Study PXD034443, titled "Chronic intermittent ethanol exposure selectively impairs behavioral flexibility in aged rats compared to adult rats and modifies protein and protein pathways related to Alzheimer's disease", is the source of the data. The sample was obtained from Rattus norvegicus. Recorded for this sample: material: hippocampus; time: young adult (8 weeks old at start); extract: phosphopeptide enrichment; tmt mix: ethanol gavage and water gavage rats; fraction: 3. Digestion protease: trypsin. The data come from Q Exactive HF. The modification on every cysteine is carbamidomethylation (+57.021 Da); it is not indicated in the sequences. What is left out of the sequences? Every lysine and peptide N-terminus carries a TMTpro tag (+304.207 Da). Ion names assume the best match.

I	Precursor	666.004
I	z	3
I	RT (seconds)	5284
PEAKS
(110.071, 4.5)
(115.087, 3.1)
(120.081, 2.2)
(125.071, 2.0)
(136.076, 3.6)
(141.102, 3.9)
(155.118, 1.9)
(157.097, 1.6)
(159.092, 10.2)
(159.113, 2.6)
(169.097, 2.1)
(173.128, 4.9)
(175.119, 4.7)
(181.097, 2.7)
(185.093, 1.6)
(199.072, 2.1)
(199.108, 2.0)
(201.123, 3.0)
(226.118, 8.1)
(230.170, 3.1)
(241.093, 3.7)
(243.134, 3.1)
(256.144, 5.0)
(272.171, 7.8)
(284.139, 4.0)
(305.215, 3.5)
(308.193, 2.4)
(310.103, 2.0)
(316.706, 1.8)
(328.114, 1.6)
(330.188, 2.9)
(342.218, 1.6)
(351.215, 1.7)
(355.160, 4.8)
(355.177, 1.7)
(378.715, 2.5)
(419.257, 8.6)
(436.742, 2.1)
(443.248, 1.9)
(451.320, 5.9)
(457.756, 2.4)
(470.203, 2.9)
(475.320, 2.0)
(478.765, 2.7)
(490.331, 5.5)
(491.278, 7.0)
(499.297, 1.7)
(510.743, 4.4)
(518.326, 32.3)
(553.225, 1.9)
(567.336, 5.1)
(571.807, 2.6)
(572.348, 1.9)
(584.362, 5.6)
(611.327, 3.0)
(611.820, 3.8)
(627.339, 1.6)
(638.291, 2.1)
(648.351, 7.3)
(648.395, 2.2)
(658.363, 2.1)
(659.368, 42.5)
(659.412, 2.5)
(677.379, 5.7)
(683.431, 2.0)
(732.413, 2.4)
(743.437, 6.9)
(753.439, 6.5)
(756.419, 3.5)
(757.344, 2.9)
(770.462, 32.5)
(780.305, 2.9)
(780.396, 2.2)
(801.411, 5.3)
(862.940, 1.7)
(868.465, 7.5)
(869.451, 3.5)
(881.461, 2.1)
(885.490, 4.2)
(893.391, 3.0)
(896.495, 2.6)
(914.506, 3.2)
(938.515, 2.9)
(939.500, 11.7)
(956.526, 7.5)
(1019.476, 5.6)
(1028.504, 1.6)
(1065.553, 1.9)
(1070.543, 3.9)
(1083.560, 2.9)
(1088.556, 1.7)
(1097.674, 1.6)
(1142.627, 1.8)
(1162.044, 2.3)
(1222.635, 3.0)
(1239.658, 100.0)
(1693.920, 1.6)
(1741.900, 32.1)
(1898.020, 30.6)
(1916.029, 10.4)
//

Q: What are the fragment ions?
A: 157.097 int(VG), 159.092 Imm-W, 175.119 y1, 256.144 int(PW-CO), 272.171 y2, 284.139 int(PW), 305.215 cleaved tag, 342.218 y6++, 355.177 int(PWA), 443.248 y8++, 470.203 int(DPWA), 475.320 b2, 478.765 y9++, 567.336 y5-NH3, 571.807 y10++, 584.362 y5, 611.327 y11-H2O++, 611.820 y11-NH3++, 659.368 b4-H3PO4, 683.431 y6, 753.439 y7-NH3, 756.419 b5-H3PO4, 757.344 b4, 770.462 y7, 868.465 y8-NH3, 885.490 y8, 938.515 y9-H2O, 939.500 y9-NH3, 956.526 y9, 1222.635 y11-NH3, 1239.658 y11

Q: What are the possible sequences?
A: GLS(ph)DPWADSVGVRPR - 0.99

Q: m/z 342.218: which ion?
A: m/z 342.218 corresponds to y6++, i.e. the last 6 residues (VGVRPR), charge 2+.

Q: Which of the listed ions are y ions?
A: y1, y2, y5, y6, y7, y8, y9, y10 and y11.